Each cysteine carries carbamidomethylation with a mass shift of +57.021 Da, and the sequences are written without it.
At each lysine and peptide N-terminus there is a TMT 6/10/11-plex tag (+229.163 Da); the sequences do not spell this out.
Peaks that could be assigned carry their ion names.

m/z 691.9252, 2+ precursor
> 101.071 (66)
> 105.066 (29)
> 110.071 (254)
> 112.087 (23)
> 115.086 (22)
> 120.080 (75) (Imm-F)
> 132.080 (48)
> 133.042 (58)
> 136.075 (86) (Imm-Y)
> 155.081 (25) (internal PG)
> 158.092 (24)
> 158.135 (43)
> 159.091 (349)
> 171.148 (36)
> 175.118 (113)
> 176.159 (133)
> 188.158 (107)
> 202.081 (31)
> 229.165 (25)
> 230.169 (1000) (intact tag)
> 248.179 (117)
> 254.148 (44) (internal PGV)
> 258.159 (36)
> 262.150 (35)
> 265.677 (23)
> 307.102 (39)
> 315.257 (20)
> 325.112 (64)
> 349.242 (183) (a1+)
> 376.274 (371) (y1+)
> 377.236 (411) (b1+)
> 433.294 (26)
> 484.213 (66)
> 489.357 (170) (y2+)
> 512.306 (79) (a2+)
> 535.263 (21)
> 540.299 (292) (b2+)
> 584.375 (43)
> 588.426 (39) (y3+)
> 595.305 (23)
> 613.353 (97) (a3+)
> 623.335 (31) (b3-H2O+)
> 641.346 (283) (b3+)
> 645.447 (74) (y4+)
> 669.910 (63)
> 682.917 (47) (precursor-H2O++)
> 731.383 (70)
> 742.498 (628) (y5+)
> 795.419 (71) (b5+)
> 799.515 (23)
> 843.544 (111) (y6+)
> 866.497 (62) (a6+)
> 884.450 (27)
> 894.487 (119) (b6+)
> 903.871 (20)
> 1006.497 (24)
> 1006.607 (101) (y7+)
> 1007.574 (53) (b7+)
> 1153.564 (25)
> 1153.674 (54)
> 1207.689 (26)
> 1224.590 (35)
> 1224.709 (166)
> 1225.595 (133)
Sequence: FYTPGVIK [high, 99%]
Theoretical neutral mass: 1381.8375 Da | Share of listed intensity explained: 64% | Bond coverage: 7 of 7 | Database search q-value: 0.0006 | Precursor neutral mass: 1381.836 Da

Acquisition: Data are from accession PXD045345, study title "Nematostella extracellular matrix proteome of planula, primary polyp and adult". Species sampled: Nematostella vectensis. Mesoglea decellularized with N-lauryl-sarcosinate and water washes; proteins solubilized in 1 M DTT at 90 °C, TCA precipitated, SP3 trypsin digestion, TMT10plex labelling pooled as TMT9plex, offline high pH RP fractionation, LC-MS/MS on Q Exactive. The sample: material: decellularized mesoglea (extracellular matrix). Digestion of the proteins employed trypsin. Spectrometer: Q Exactive.